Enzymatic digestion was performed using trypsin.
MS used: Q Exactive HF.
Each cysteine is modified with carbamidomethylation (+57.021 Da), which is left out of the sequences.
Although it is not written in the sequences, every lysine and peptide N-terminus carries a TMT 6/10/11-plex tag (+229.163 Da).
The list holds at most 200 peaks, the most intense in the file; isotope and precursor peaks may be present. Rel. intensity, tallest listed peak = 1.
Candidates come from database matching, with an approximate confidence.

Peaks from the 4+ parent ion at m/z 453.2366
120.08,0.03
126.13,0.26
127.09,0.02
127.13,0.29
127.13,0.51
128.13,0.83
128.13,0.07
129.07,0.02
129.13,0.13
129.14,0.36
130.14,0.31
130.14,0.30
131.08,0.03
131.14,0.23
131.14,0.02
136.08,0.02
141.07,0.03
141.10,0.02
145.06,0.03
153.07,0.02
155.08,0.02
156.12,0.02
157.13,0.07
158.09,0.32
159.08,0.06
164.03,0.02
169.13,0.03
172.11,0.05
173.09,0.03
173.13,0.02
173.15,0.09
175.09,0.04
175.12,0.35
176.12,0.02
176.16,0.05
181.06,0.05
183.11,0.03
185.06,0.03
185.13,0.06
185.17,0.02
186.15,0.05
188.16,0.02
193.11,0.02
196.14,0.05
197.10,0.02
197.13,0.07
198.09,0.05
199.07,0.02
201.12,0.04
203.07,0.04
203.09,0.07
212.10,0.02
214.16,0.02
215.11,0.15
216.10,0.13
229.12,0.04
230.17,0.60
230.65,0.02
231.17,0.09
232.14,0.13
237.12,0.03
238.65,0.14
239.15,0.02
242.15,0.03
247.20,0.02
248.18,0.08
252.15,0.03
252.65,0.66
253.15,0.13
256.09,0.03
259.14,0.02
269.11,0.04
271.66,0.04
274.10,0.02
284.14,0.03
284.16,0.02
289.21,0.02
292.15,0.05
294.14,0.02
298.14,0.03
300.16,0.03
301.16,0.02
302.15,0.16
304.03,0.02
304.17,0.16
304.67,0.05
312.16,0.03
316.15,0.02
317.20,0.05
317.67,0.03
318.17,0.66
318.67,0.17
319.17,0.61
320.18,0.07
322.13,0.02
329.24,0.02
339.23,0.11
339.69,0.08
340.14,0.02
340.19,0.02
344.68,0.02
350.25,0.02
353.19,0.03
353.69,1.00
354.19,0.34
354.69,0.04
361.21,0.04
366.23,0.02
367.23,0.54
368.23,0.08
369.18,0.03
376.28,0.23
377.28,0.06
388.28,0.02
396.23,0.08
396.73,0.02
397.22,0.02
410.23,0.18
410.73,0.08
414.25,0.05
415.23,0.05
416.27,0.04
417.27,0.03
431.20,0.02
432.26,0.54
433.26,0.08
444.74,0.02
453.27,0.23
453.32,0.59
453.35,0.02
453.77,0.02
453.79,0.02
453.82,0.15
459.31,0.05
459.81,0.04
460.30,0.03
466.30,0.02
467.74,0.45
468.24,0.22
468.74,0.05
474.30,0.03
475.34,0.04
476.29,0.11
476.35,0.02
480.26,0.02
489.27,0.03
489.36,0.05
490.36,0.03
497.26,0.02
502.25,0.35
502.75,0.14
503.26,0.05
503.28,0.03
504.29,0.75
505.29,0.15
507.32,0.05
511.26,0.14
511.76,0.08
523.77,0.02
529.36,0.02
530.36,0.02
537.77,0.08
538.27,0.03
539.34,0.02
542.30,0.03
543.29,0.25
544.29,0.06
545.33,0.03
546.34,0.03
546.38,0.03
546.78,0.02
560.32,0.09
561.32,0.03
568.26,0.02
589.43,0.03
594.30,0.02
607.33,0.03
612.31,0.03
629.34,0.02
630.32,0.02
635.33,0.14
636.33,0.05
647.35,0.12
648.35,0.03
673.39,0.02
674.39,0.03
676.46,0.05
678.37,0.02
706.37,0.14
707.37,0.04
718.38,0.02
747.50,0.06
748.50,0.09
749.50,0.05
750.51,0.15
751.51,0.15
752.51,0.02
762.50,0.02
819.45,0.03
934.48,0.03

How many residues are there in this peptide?
A total of 15 residues.

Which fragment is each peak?
175.12 → y1
232.14 → y2
432.26 → y4
560.32 → y5
647.35 → y6
718.38 → y7
367.23 → b1
504.29 → b2
252.65 → b2 2+
635.33 → b3
318.17 → b3 2+
706.37 → b4
353.69 → b4 2+
819.45 → b5
410.23 → b5 2+
934.48 → b6
467.74 → b6 2+
511.26 → b7 2+
546.78 → b8 2+
158.09 → y1-NH3
215.11 → y2-NH3
301.16 → y3-H2O
302.15 → y3-NH3
414.25 → y4-H2O
415.23 → y4-NH3
542.30 → y5-H2O
543.29 → y5-NH3
271.66 → y5-H2O 2+
629.34 → y6-H2O
630.32 → y6-NH3
344.68 → b4-H2O 2+
502.25 → b7-H2O 2+
537.77 → b8-H2O 2+
339.23 → a1
476.29 → a2
607.33 → a3
678.37 → a4
131.08 → internal SA-CO
141.07 → internal SA-H2O
145.06 → internal SG
157.13 → internal AL-CO
159.08 → internal SA
173.13 → internal LS-CO
175.09 → internal MA-CO
183.11 → internal LS-H2O
185.06 → internal DS-H2O
185.13 → internal AL
198.09 → internal SQ-H2O
201.12 → internal LS
203.07 → internal DS
203.09 → internal MA
214.16 → internal QL-CO
216.10 → internal SQ
229.12 → internal LD
242.15 → internal QL
256.09 → internal DSA-H2O
269.11 → internal HM
274.10 → internal DSA
298.14 → internal LDS-H2O
300.16 → internal ALD
316.15 → internal LDS
340.14 → internal HMA
431.20 → internal MALD
230.17 → intact tag
126.13 → reporter ion
127.13 → reporter ion
127.13 → reporter ion
128.13 → reporter ion
128.13 → reporter ion
129.13 → reporter ion
129.14 → reporter ion
130.14 → reporter ion
130.14 → reporter ion
131.14 → reporter ion
131.14 → reporter ion
176.12 → y1 isotope
231.17 → intact tag isotope
253.15 → b2 2+ isotope
318.67 → b3 2+ isotope
354.19 → b4 2+ isotope
354.69 → b4 2+ 2nd isotope
368.23 → b1 isotope
410.73 → b5 2+ isotope
433.26 → y4 isotope
468.24 → b6 2+ isotope
468.74 → b6 2+ 2nd isotope
502.75 → b7-H2O 2+ isotope
503.26 → b7-H2O 2+ 2nd isotope
505.29 → b2 isotope
511.76 → b7 2+ isotope
538.27 → b8-H2O 2+ isotope
544.29 → y5-NH3 isotope
561.32 → y5 isotope
636.33 → b3 isotope
648.35 → y6 isotope
707.37 → b4 isotope

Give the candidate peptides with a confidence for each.
HHMALDSAASQLSGR
Chance of being right: 99%

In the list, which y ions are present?
y1, y2, y4, y5, y6 and y7.

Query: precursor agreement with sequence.
Computed m/z 453.2361, giving +1.0 ppm error.

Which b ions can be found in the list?
b1, b2, b3, b4, b5, b6, b7 and b8.